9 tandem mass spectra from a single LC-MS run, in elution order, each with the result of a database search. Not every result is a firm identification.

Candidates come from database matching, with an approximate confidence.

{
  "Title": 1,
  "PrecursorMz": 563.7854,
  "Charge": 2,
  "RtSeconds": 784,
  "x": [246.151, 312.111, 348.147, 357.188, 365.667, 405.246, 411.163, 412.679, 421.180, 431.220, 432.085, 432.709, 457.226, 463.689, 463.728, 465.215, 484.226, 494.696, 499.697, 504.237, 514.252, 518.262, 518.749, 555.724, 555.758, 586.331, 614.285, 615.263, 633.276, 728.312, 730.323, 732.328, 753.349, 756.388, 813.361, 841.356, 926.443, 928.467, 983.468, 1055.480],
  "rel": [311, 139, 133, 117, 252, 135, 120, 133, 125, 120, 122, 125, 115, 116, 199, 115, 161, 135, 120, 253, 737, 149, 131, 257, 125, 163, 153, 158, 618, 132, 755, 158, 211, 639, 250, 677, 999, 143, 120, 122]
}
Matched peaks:
246.151	y2 +AR
504.237	y4 +EE
633.276	y5 +E
730.323	y6 +P
365.667	y6^2
813.361	y7 +T(-h2o)
926.443	y8 +L
463.728	y8^2
514.252	y9^2 +T
357.188	y3-H2O
615.263	y5-H2O
Assignment: VTLT(-h2o)PEEEAR
Conf.: highly likely, 90%

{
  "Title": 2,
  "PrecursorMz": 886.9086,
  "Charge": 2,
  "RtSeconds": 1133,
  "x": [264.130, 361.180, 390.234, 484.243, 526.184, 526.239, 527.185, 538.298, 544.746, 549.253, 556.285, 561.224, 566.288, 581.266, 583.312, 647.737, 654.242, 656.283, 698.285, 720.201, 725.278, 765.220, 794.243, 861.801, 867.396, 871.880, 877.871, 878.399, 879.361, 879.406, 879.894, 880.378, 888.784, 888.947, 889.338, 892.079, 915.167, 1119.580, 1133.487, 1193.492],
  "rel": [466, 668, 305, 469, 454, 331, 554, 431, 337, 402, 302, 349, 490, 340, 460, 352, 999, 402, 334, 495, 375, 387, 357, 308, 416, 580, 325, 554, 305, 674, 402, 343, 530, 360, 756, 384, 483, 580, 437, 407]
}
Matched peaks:
1119.580	y11
526.184	b5
654.242	b6 +Q
725.278	b7 +A
878.399	parent-NH3^2
Assignment: GDSHEQASGSSVLELEK
Conf.: about even, 40%

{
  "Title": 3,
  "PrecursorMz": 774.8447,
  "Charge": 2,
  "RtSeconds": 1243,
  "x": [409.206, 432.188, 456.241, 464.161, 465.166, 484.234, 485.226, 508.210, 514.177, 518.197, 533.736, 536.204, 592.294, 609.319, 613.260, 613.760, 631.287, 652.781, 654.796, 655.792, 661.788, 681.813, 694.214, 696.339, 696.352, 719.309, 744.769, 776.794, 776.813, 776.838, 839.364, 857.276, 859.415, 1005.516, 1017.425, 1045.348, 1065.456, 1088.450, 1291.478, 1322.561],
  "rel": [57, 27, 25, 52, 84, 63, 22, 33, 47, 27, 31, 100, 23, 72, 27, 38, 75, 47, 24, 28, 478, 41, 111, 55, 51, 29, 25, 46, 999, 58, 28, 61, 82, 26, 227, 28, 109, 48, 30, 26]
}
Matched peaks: no ion series assigned
Assignment: not identified

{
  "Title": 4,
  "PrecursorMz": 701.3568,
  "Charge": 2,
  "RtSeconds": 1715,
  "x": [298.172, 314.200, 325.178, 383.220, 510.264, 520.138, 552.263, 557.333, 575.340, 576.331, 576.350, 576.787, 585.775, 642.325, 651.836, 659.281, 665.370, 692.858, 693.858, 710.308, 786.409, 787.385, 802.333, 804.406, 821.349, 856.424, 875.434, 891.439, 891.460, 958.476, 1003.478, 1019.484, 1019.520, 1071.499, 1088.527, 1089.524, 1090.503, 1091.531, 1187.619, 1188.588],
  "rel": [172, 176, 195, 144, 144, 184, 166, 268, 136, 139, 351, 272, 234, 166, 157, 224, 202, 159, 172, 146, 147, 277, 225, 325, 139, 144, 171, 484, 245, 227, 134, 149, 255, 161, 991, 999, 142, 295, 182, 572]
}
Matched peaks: no ion series assigned
Assignment: no confident match

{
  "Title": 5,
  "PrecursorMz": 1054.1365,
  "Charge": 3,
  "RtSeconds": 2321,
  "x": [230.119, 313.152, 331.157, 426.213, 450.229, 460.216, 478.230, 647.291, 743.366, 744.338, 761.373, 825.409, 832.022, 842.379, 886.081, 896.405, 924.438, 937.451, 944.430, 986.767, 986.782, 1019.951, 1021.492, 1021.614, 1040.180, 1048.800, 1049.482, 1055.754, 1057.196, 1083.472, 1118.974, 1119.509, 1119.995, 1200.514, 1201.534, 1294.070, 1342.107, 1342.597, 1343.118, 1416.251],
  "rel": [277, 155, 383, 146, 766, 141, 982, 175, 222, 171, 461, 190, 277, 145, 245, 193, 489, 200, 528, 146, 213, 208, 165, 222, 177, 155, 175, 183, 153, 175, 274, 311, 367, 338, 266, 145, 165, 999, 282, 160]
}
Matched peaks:
1083.472	y21^2
1118.974	y22^2 +A
1200.514	y23^2 +Y
1342.107	y26^2 +PSV
331.157	b3 +TTQ
478.230	b4 +F
761.373	b7 +PSV
924.438	b8 +Y
313.152	b3-H2O
460.216	b4-H2O
743.366	b7-H2O
744.338	b7-NH3
450.229	a4
1021.492	parent-H3PO4^3
Assignment: TTQFPSVYAEPGAEQTEAVGDSSSKPAT(ph)PK
Conf.: less likely, 20%
Could also be: TTQFPSVYAEPGAEQTEAVGDSSS(ph)KPATPK [less likely, 15%]; TTQFPSVYAEPGAEQTEAVGDSS(ph)SKPATPK [less likely, 10%]; TTQFPSVYAEPGAEQTEAVGDS(ph)SSKPATPK [less likely, 10%]

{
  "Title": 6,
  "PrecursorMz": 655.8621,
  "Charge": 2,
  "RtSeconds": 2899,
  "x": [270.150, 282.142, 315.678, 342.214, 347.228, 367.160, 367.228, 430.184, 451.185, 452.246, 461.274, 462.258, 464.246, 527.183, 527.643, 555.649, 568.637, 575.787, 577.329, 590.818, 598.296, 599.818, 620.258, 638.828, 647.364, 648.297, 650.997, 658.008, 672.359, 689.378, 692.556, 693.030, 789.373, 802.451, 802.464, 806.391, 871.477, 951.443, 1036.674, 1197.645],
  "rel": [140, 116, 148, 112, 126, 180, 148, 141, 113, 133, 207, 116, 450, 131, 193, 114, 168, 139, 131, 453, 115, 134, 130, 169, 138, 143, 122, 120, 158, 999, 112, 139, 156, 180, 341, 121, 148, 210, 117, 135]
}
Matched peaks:
461.274	y4
689.378	y6 +DI
802.464	y7 +I
1197.645	y11
282.142	b3 +LGQ(-nh3)
672.359	y6-NH3
590.818	y11-NH3^2
647.364	parent-NH3^2
452.246	internal Q(-nh3)LNI
Assignment: LGQ(-nh3)LNIDISNIK
Conf.: less likely, 30%
Could also be: LGQLN(-nh3)IDISNIK [less likely, 10%]

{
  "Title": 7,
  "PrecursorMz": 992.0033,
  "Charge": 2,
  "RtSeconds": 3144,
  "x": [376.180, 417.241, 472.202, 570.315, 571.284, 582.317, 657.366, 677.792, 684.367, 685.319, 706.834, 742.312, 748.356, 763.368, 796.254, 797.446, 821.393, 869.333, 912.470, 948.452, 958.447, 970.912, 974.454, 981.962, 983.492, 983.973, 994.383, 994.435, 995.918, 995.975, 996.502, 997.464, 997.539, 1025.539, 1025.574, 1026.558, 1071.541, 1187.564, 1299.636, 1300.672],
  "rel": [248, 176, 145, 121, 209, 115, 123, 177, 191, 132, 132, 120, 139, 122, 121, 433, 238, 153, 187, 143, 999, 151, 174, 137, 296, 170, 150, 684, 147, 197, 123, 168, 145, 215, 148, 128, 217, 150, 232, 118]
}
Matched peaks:
417.241	y4
958.447	y10
1071.541	y11 +L
1299.636	y13 +LD
571.284	b7
684.367	b8 +L
797.446	b9 +L
912.470	b10 +D
1025.574	b11 +L
983.492	parent-NH3^2
Assignment: GQGASAVLLDLPNSGGEAQAK
Conf.: more likely than not, 80%

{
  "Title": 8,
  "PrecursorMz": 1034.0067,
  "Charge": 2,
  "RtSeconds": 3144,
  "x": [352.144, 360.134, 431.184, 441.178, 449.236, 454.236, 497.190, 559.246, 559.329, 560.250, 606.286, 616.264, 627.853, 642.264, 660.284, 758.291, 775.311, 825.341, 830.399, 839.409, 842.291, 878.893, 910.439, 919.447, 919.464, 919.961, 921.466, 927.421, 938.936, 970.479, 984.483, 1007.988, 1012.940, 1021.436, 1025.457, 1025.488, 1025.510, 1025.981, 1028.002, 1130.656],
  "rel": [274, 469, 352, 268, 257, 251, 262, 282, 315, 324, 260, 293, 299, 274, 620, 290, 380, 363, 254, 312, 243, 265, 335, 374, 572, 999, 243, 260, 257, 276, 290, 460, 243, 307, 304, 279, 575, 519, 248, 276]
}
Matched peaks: no ion series assigned
Assignment: no peptide assigned

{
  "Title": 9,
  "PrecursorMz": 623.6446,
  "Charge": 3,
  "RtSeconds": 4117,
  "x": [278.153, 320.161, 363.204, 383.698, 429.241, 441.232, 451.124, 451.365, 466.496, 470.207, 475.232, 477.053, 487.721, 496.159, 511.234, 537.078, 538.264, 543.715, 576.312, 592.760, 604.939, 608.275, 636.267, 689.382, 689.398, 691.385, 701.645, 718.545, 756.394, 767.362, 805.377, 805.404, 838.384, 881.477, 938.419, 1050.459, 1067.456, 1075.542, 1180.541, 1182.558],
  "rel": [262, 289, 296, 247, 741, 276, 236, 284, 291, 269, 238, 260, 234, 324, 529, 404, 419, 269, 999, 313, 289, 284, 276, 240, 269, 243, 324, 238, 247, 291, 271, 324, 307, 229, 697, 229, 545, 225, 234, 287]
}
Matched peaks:
429.241	y4
576.312	y5 +F
689.398	y6 +L
538.264	b4
383.698	b6^2 +DL
938.419	b8 +GD
1067.456	b9 +E
1180.541	b10 +L
636.267	b5-NH3
805.377	b7-H2O
1050.459	b9-NH3
Assignment: KFFDDLGDELLFAKPN
Conf.: highly likely, 90%

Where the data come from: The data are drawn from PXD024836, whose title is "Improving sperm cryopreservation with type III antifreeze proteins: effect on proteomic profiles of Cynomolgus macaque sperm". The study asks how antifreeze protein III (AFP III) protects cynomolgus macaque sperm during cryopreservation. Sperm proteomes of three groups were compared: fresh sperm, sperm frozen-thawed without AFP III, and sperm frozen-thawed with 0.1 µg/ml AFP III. Washed sperm were sonicated in lysis buffer, and protein was quantified by BCA and digested with trypsin. Peptides were separated on a 25 cm C18 column with a nanoElute UHPLC and analysed label-free on a timsTOF Pro in PASEF mode. Experimental condition: organism: Macaca fascicularis; material: sperm. The peptides result from digestion with trypsin. The experiment used timsTOF Pro as its mass spectrometer.